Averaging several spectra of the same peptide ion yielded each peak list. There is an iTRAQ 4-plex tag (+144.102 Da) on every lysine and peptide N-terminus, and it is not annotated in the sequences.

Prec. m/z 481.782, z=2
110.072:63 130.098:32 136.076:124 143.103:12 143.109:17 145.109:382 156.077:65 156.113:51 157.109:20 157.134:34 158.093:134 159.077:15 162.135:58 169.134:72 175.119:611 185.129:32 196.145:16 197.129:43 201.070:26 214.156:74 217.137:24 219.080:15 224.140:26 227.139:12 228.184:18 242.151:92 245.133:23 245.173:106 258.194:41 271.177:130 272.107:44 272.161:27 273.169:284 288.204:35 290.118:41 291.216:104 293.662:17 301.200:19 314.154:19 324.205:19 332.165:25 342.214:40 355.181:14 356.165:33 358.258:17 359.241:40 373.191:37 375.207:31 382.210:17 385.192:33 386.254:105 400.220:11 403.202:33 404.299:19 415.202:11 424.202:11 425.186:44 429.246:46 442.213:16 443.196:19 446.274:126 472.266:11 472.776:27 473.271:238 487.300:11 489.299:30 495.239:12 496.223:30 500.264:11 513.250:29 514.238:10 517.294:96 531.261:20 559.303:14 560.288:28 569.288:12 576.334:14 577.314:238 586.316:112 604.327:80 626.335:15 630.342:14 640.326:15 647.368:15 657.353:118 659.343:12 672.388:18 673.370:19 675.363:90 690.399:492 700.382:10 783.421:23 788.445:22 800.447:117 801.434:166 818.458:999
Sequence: QLMSAIR [very strong, 99%]
Mods: only the fixed ones
Theoretical neutral mass: 961.5501 Da
Bond coverage: 6 of 6
Protein's organism: Plasmodium falciparum
Interpreted peaks:
m/z 175.119: y1
m/z 288.204: y2
m/z 359.241: y3
m/z 446.274: y4
m/z 577.314: y5
m/z 690.399: y6
m/z 273.169: b1
m/z 386.254: b2
m/z 517.294: b3
m/z 604.327: b4
m/z 675.363: b5
m/z 788.445: b6
m/z 157.109: y1-H2O
m/z 158.093: y1-NH3
m/z 271.177: y2-NH3
m/z 342.214: y3-NH3
m/z 429.246: y4-NH3
m/z 559.303: y5-H2O
m/z 560.288: y5-NH3
m/z 672.388: y6-H2O
m/z 673.370: y6-NH3
m/z 500.264: b3-NH3
m/z 586.316: b4-H2O
m/z 657.353: b5-H2O
m/z 245.173: a1
m/z 358.258: a2
m/z 489.299: a3
m/z 576.334: a4
m/z 647.368: a5
m/z 472.776: p-H2O++
m/z 473.271: p-NH3++
m/z 157.134: AI-CO internal
m/z 159.077: SA internal
m/z 185.129: AI internal
m/z 201.070: MS-H2O internal
m/z 217.137: LM-CO internal
m/z 219.080: MS internal
m/z 245.133: LM internal
m/z 272.107: MSA-H2O internal
m/z 272.161: SAI internal
m/z 290.118: MSA internal
m/z 314.154: LMS-H2O internal
m/z 332.165: LMS internal
m/z 403.202: LMSA internal
m/z 145.109: cleaved tag

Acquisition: The specimen is from Plasmodium falciparum. The fragments were produced by HCD.